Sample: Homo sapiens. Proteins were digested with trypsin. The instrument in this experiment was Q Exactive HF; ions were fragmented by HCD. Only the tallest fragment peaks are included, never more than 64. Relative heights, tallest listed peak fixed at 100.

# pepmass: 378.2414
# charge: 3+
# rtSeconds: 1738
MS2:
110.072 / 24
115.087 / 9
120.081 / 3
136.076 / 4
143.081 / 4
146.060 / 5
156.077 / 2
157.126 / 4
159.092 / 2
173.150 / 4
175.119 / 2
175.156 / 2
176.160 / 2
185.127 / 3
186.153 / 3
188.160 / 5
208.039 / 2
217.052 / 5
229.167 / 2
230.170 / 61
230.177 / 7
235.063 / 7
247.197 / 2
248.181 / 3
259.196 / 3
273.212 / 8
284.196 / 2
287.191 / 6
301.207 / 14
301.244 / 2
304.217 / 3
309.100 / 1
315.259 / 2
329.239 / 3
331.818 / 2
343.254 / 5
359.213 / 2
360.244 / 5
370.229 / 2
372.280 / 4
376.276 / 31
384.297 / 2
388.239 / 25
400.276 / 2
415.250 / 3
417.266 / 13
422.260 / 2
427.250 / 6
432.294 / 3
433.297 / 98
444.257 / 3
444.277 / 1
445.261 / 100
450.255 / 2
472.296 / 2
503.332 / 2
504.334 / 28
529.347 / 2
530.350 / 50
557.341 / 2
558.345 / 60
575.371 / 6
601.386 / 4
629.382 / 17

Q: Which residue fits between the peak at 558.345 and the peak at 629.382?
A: The spacing comes out at 71.037. That corresponds to alanine (A), residue mass 71.037.

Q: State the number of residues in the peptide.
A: It contains 8 residues.

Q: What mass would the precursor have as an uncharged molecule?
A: By the relation M = (m/z − 1.00728) × 3, M is 1131.702 Da.

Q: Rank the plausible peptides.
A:
- (+229.16)-ASGLAAGK(+229.16): near certain, 99%

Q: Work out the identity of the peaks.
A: 115.087 [internal-AA-CO]; 143.081 [internal-AA]; 185.127 [internal-LA]; 230.170 [whole tag]; 273.212 [a1]; 301.207 [b1]; 360.244 [a2]; 370.229 [b2-H2O]; 376.276 [y1]; 388.239 [b2]; 417.266 [a3]; 427.250 [b3-H2O]; 433.297 [y2]; 445.261 [b3]; 504.334 [y3]; 530.350 [a4]; 558.345 [b4]; 575.371 [y4]; 601.386 [a5]; 629.382 [b5]

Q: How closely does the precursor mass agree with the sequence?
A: We calculate m/z 378.2412, so the error is +0.5 ppm.

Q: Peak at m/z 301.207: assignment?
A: mz=301.207; ion=b1; description=the first residue (A), charge 1+

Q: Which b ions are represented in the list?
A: b1, b2, b3, b4 and b5.